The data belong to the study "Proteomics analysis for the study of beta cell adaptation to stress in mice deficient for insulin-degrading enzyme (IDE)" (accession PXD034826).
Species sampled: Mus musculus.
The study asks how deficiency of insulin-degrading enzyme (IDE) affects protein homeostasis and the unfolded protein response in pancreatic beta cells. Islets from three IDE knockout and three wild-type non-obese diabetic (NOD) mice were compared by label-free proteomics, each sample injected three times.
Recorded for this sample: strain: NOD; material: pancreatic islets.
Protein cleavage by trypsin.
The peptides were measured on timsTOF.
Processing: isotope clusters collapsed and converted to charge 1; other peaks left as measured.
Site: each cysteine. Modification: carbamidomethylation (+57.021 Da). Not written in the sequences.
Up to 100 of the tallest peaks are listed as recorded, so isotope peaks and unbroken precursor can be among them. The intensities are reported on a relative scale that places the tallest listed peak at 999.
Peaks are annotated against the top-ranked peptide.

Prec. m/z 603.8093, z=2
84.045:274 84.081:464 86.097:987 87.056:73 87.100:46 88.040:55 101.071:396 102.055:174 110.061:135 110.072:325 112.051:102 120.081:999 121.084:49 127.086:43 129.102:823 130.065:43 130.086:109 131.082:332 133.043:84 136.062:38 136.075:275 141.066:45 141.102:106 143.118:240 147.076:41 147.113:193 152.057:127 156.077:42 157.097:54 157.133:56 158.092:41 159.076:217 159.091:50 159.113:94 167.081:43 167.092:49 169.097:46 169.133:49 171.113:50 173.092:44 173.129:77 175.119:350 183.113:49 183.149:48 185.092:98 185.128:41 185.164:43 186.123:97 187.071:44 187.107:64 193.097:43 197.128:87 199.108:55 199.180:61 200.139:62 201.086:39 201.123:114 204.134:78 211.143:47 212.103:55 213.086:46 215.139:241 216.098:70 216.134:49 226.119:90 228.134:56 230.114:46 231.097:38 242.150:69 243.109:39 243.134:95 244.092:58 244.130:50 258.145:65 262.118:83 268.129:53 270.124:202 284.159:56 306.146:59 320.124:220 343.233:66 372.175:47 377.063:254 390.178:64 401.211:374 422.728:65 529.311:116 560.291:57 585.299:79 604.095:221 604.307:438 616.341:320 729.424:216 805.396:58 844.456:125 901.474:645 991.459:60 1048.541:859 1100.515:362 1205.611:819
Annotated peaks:
| m/z | ion |
|---|---|
| 84.05 | immonium E-H2O |
| 84.08 | immonium K-NH3 |
| 86.10 | immonium L/I |
| 87.10 | immonium L/I isotope |
| 88.04 | immonium D |
| 102.06 | immonium E |
| 120.08 | immonium F |
| 121.08 | immonium F isotope |
| 131.08 | a2 |
| 141.07 | b2-H2O |
| 158.09 | y1-NH3 |
| 159.08 | b2 |
| 175.12 | y1 |
| 306.15 | b3 |
| 320.12 | FGD internal |
| 401.21 | y3 |
| 422.73 | y7 2+ |
| 529.31 | y4 |
| 560.29 | y10 2+ |
| 616.34 | y5 |
| 729.42 | y6 |
| 844.46 | y7 |
| 901.47 | y8 |
| 1048.54 | y9 |
First choice: SAFGDLSKPER
How sure: secure, 99%
Other candidates: none
Mods: none | Theoretical neutral mass: 1205.6041 Da | Precursor mass error: -0.0 ppm | Explained intensity: 45% | Backbone bonds with an ion: 9 of 10 | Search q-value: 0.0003 | Protein match: Endoplasmic reticulum resident protein 44 (Erp44, Q9D1Q6) | Position in protein: 193-203 | Taxon: Mus musculus | Cleavage: one end was not made by the enzyme